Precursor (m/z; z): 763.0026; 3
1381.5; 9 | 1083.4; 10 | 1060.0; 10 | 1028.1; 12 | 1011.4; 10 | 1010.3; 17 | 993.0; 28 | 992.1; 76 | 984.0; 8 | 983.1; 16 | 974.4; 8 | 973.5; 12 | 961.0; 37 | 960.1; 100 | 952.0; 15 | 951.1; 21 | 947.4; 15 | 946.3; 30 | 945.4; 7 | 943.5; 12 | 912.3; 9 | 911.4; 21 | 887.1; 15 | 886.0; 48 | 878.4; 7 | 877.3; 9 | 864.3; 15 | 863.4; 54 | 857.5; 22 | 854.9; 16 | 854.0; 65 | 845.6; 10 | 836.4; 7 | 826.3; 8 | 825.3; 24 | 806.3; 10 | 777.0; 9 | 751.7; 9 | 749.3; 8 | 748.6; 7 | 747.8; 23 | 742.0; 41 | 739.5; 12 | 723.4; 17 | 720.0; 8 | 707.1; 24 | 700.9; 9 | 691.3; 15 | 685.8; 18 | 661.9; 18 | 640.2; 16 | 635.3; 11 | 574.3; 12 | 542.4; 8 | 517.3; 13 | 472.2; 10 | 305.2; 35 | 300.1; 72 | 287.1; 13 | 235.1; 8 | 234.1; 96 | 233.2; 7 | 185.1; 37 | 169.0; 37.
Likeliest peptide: APK(+8.01)PDGPGGGPGGSHM(+15.99)GGNYGDDR(+10.01), 0.99
Formula: C80[13C]12H137N25[15N]6O35S | Mass error: +0.9 ppm | Bond coverage: 16 of 23 | From protein: RNA-binding protein FUS (FUS, P35637) | Protein positions: 449-472 | Observed mass: 2285.986 Da | Order not fixed by the main ion series: P7-G9, P11-H15, G21-D22
Ions assigned: 169.0 (b2), 185.1 (y1), 287.1 (b3-H2O), 300.1 (y2), 305.2 (b3), 472.2 (y4), 517.3 (b5), 574.3 (b6), 635.3 (y5), 661.9 (y21 3+), 707.1 (y22 3+), 723.4 (y14 2+), 739.5 (y23 3+), 749.3 (y6), 751.7 (y15 2+), 806.3 (y7), 825.3 (b10-NH3), 826.3 (b10-NH3 M+1), 857.5 (y18 2+), 863.4 (y8), 864.3 (y8 M+1), 886.0 (y19 2+), 911.4 (a11), 943.5 (y20 2+), 992.1 (y21 2+), 1010.3 (y9), 1011.4 (y9 M+1), 1060.0 (y22 2+)

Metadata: Organism of origin: Homo sapiens. Acquired on Orbitrap Fusion. Fragment masses are of low resolution, good to about 0.5 m/z.